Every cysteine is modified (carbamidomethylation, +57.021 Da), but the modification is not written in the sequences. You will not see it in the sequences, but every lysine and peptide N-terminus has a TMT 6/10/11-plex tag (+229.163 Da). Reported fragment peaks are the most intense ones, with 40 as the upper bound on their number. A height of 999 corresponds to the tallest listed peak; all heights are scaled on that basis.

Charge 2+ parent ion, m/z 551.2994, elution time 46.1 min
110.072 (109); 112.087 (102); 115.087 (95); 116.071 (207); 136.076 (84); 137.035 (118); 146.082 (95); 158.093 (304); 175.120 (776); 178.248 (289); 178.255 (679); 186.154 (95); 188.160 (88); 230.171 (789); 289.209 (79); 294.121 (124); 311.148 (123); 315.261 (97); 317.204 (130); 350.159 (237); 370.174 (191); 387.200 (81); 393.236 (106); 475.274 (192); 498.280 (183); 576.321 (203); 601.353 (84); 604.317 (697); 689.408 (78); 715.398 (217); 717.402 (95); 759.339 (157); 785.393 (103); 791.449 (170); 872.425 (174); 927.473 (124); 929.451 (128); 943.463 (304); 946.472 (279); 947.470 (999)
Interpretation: INGSNPDR
ID confidence: 0.90
Not ruled out: nothing close
Modifications: only the fixed ones | Theoretical neutral mass: 1100.5777 Da | Mass error: +5.9 ppm | Explained intensity: 32% | Cleavages seen: 4 of 7 | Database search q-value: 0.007 | Source protein: Ig domain protein group 2 domain protein (Dhaf_0685, B8FVW3) | Position in protein: 265-272 | Protein's organism: Desulfitobacterium hafniense | Order taken from the database: N2-S4, P6-D7
Fragment matches: 175.120 (y1 +R), 387.200 (y3 +PD), 759.339 (y7), 601.353 (b4), 715.398 (b5 +N), 927.473 (b7 +PD), 158.093 (y1-NH3), 370.174 (y3-NH3), 315.261 (a1), 112.087 (immonium R-NH3), 230.171 (cleaved tag)

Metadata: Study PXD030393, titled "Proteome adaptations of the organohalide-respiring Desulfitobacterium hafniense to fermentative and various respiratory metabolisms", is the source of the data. The sample was obtained from Desulfitobacterium hafniense DCB-2. The sample: strain: DCB-2; material: cells; extract: OFF-Gel peptide fraction; fraction: 07. Protease: trypsin. The fragmentation method was HCD, and the measurements were made on Orbitrap Fusion Lumos.